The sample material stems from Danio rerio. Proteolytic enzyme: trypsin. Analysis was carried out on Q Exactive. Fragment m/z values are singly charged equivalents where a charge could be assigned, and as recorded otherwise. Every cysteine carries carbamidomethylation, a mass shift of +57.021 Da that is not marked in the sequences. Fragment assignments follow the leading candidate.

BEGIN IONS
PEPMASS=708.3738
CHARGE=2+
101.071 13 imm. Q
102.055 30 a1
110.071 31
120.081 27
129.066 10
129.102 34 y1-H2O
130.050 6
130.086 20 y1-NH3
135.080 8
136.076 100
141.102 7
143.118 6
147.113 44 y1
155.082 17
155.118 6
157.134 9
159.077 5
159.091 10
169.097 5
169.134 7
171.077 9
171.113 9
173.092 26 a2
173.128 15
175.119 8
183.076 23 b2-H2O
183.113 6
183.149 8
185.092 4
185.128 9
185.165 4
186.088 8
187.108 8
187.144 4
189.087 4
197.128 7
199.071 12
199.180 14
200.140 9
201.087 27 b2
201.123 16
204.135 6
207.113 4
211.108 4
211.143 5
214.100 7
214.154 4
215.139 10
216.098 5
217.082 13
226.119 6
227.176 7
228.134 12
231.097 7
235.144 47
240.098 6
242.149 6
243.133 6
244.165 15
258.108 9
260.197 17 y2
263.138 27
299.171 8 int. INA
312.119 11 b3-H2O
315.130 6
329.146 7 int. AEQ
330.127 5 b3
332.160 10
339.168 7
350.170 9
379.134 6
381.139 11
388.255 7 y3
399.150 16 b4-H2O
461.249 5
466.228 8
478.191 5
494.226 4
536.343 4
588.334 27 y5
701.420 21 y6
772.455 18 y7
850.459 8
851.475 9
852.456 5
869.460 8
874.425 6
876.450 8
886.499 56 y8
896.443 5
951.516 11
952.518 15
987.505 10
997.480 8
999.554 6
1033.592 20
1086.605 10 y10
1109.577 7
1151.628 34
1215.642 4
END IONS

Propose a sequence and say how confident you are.
EAESINALAEQLK (almost certain, 99%)

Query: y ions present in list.
y1, y2, y3, y5, y6, y7, y8 and y10.

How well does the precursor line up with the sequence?
Theoretical m/z 708.3725; mass error +1.9 ppm.

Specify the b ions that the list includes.
b2 and b3.

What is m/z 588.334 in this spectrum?
The peak at m/z 588.334 comes from y5, that is, the last 5 residues (AEQLK), charge 1+.